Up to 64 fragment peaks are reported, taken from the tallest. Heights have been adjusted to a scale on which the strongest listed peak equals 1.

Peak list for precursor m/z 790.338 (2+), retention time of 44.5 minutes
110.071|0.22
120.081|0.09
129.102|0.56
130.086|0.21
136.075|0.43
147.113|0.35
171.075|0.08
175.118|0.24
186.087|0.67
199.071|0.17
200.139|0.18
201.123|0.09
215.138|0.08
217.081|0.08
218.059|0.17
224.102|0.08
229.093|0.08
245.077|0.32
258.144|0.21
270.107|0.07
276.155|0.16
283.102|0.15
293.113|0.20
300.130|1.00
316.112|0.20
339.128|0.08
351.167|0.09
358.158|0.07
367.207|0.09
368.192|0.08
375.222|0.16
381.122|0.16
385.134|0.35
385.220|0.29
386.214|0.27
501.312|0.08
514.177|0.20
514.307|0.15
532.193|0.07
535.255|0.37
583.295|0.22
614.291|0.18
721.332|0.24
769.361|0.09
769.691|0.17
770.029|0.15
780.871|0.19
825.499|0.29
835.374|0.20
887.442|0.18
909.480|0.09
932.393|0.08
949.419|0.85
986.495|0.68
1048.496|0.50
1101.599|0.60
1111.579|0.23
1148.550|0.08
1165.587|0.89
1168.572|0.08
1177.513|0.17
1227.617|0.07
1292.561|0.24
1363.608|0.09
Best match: ESADEVNNWC[+57.0215]VEK (confidence 99%)
Modifications: carbamidomethylation on C10; Monoisotopic mass: 1578.6620 Da; Matched intensity: 36%; Bond coverage: 11 of 12
Peaks accounted for: y1+ = 147.113; y2+ = 276.155; y3+ = 375.222; y4+ = 535.255; y5+ = 721.332; y6+ = 835.374; y7+ = 949.419; y8+ = 1048.496; y9+ = 1177.513; y10+ = 1292.561; y11+ = 1363.608; b2+ = 217.081; b5+ = 532.193; y1-H2O+ = 129.102; y1-NH3+ = 130.086; y2-H2O+ = 258.144; y7-NH3+ = 932.393; b2-H2O+ = 199.071; b3-H2O+ = 270.107; b4-H2O+ = 385.134; b5-H2O+ = 514.177; int ADE = 316.112

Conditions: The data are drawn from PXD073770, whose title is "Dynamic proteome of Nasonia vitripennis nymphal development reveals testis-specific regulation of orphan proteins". The sample was prepared from Nasonia vitripennis. Protein cleavage by trypsin. These spectra were measured on Q Exactive HF.